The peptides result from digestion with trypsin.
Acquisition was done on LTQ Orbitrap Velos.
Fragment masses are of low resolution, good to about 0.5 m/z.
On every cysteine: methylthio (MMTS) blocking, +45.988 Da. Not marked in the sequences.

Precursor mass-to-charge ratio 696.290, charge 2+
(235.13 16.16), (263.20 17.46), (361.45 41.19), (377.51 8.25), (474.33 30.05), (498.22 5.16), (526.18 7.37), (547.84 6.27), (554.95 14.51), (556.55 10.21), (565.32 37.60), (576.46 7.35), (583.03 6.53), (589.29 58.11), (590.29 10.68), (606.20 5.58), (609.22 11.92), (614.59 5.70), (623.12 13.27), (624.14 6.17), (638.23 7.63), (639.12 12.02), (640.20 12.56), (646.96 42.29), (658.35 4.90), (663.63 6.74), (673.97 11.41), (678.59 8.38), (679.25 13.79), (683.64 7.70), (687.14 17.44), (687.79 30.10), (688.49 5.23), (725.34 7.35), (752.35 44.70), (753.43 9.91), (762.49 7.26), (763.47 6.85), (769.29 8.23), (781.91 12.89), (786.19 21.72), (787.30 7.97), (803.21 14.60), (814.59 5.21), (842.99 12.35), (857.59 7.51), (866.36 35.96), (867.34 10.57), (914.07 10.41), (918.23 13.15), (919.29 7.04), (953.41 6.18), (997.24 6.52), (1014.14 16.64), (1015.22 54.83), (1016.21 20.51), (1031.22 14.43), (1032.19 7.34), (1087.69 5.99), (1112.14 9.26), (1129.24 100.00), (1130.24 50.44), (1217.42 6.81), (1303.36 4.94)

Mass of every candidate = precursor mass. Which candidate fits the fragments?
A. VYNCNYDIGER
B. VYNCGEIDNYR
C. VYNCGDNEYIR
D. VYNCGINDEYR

A; VYNCNYDIGER. The b and y ions that match come to 17 for A, 10 for B, 10 for C and 10 for D.

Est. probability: 0.99
Assigned peaks:
235.13,a2
263.20,b2
361.45,y3
474.33,y4
498.22,a4
526.18,b4
565.32,y9++
589.29,y5
590.29,y5 isotope
623.12,b5-NH3
624.14,b5-NH3 isotope
640.20,b5
646.96,y10++
687.14,p-H2O++
752.35,y6
753.43,y6 isotope
786.19,b6-NH3
787.30,b6-NH3 isotope
803.21,b6
866.36,y7
867.34,y7 isotope
918.23,b7
919.29,b7 isotope
997.24,y8-H2O
1015.22,y8
1016.21,y8 isotope
1031.22,b8
1032.19,b8 isotope
1129.24,y9
1130.24,y9 isotope
1217.42,b10